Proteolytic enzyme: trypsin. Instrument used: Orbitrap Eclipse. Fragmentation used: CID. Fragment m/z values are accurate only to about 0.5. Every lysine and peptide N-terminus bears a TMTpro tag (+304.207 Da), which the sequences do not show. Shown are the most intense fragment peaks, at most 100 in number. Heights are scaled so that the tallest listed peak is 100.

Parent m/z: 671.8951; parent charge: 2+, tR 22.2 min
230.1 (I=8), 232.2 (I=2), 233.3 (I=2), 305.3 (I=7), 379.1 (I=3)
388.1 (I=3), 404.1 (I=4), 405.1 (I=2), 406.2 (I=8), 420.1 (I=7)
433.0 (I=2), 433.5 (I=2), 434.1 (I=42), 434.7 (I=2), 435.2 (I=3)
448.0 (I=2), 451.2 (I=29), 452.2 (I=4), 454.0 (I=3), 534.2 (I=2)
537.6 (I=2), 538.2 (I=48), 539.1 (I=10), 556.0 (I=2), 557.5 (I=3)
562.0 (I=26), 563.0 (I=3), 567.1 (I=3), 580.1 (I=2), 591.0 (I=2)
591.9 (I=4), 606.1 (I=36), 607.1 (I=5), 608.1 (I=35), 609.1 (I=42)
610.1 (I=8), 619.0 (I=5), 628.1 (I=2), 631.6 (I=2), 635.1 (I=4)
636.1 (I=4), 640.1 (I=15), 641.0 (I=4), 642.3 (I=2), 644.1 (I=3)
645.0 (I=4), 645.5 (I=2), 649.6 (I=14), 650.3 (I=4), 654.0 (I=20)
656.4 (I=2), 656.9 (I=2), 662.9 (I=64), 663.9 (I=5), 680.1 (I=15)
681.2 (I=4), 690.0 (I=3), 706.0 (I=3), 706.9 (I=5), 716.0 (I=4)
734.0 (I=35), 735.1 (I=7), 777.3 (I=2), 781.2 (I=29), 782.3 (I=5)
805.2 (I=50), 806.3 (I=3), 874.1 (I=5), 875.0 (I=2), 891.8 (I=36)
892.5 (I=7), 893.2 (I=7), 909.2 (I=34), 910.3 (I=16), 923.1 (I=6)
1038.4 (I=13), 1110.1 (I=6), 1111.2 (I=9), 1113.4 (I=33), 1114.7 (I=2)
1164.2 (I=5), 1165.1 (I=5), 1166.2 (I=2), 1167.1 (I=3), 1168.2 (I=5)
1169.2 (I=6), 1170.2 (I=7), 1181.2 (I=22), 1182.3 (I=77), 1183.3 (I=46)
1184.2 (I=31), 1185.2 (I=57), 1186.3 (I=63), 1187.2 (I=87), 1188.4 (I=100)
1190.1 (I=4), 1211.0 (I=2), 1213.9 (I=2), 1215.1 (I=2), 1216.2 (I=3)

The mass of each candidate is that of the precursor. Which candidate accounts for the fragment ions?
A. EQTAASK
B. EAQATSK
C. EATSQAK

Answer A: EQTAASK. Per candidate, the matched b and y ions number 12 for A, 7 for B and 7 for C.

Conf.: 99%
Assigned peaks:
m/z 406.2: a(1)
m/z 434.1: b(1)
m/z 451.2: y(1)
m/z 452.2: y(1) isotope
m/z 534.2: a(2)
m/z 538.2: y(2)
m/z 539.1: y(2) isotope
m/z 562.0: b(2)
m/z 563.0: b(2) isotope
m/z 609.1: y(3)
m/z 610.1: y(3) isotope
m/z 635.1: a(3)
m/z 645.0: b(3)-H2O
m/z 662.9: prec-H2O++
m/z 680.1: y(4)
m/z 681.2: y(4) isotope
m/z 716.0: b(4)-H2O
m/z 734.0: b(4)
m/z 735.1: b(4) isotope
m/z 781.2: y(5)
m/z 782.3: y(5) isotope
m/z 805.2: b(5)
m/z 806.3: b(5) isotope
m/z 909.2: y(6)
m/z 910.3: y(6) isotope